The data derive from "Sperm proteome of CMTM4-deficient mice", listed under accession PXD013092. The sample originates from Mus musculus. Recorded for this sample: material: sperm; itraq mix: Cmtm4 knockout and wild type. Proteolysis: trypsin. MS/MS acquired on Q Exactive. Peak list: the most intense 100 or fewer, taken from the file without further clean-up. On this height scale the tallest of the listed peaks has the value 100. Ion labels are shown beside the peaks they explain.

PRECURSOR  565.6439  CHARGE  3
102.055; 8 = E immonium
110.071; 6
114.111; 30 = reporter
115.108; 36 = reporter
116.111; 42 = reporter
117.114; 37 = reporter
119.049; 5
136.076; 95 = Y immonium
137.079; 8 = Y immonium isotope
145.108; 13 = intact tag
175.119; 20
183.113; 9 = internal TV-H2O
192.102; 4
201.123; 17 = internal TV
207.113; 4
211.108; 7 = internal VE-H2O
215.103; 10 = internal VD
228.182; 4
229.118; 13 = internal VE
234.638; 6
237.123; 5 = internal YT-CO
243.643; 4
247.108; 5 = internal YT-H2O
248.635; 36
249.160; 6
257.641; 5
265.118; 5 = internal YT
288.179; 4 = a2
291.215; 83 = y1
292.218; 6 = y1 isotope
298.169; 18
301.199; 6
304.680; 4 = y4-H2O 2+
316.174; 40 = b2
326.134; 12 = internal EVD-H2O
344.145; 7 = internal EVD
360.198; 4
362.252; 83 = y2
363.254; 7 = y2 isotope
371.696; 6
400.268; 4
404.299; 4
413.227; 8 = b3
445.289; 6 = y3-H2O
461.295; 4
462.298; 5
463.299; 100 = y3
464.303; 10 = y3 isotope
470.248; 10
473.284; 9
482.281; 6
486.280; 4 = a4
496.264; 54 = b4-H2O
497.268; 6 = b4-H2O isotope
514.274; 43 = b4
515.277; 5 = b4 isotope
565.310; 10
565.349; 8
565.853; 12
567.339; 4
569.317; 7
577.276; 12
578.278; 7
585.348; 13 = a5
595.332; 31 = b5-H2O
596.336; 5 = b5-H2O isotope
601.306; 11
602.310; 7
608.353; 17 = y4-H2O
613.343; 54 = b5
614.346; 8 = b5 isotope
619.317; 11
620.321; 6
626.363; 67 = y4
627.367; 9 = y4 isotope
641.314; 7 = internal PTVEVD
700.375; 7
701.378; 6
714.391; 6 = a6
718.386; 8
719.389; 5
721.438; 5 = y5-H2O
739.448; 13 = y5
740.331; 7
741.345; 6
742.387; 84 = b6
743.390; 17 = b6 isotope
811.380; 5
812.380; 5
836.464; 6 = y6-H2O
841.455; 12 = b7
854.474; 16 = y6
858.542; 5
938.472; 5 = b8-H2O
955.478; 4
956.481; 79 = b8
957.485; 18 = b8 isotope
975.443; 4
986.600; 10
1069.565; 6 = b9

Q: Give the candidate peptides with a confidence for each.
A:
1) [iTRAQ4plex]-GNPTVEVDLYTAK[iTRAQ4plex] (almost certain, 99%)

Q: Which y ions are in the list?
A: y1, y2, y3, y4, y5 and y6.

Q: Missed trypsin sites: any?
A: Missed cleavages: none.

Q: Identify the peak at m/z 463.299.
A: You are looking at y3 at m/z 463.299, which corresponds to the last 3 residues (TAK), charge 1+.